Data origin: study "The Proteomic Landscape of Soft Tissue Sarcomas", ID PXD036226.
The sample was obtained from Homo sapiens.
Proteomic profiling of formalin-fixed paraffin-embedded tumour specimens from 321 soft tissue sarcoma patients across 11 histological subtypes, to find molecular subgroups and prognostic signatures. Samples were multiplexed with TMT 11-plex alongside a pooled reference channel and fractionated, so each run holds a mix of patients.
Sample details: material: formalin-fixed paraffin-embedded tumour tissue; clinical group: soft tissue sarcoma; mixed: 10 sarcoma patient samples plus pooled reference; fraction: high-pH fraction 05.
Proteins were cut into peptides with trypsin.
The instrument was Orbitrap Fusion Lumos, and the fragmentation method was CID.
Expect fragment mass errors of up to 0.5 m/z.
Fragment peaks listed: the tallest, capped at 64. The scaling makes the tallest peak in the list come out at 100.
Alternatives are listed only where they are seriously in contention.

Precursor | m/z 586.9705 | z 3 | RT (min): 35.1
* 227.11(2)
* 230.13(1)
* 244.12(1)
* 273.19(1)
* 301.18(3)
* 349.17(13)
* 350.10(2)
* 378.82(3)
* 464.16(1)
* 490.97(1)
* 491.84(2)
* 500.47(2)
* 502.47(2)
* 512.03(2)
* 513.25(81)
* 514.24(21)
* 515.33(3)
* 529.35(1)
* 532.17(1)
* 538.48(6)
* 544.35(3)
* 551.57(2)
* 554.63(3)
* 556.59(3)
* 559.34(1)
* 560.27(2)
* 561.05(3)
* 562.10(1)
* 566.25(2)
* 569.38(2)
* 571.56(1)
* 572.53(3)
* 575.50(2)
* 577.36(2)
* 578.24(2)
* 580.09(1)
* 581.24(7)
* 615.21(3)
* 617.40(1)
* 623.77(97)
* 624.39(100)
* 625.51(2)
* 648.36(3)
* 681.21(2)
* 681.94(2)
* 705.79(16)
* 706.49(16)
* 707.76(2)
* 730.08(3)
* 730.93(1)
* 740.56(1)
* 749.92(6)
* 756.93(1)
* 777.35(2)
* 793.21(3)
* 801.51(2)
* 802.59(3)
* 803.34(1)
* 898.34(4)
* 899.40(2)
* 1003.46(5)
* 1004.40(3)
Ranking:
1. [+229.1629]-APDSRPEEALDSSR, 0.99
Modifications: a TMT 6/10/11-plex tag on the N-terminus; Formula: C69[13C]4H120N21[15N]O28; Calculated mass: 1757.8747 Da; Explained intensity: 53%; Cleavages seen: 4 of 13; Source protein: Transmembrane protein 119 (TMEM119, Q4V9L6); Residues: 157-170; Protein's organism: Homo sapiens; Neutral mass: 1757.890 Da
Interpreted peaks: 349.17 y3 | 1003.46 y9 | 623.77 y11++ | 730.08 y13++ | 301.18 b1 | 513.25 b3 | 378.82 b5++ | 705.79 b11++ | 350.10 y3 isotope | 514.24 b3 isotope | 1004.40 y9 isotope